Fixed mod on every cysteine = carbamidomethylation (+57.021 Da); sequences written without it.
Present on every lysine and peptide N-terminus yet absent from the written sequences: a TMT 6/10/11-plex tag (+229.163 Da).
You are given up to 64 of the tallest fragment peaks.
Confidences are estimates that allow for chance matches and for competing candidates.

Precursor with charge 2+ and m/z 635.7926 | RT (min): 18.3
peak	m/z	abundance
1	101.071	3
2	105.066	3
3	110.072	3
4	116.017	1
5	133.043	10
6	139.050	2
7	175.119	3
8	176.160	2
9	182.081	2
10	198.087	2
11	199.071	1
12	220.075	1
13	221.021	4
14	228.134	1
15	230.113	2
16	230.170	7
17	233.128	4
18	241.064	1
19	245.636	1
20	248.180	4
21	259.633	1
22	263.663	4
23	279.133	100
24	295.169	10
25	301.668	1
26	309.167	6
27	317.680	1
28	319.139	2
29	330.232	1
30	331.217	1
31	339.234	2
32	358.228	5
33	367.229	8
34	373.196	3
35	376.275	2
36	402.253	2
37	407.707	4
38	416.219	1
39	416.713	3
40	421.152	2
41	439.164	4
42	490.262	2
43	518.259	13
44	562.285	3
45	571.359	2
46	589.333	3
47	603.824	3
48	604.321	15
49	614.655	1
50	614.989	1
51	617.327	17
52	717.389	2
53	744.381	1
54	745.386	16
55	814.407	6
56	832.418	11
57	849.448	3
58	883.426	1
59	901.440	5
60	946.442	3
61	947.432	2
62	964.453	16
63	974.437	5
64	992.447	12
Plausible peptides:
#1 QCVQSCPY	99%
Modifications: only the fixed ones | Chemical formula: C50[13C]4H84N13[15N]O17S2 | Calculated monoisotopic mass: 1269.5685 Da | Precursor mass error: +1.7 ppm | Bonds covered: 7 of 7 | Taxon: Oceanidesulfovibrio marinus | Residues whose order the peaks leave open: none
Interpreted peaks: imm(Q) at 101.071; imm(C(cam)) at 133.043; y1+ at 182.081; int(VQ) at 228.134; tag ion at 230.170; y2+ at 279.133; a1+ at 330.232; b1+ at 358.228; y3-H2O+ at 421.152; y3+ at 439.164; a2+ at 490.262; b2+ at 518.259; a3+ at 589.333; b3+ at 617.327; a4+ at 717.389; b4+ at 745.386; b5-H2O+ at 814.407; b5+ at 832.418; a6+ at 964.453; b6-H2O+ at 974.437; b6+ at 992.447

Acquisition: The sample originates from Oceanidesulfovibrio marinus. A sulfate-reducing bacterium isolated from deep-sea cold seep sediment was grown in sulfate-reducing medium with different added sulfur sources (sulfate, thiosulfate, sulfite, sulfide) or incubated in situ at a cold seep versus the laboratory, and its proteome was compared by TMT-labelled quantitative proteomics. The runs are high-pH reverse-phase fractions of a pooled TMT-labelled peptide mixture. Sample conditions: run type: fraction series; strain: CS1; material: cells. Protein cleavage by trypsin. Fragmentation was carried out by HCD, with Q Exactive Plus as the instrument.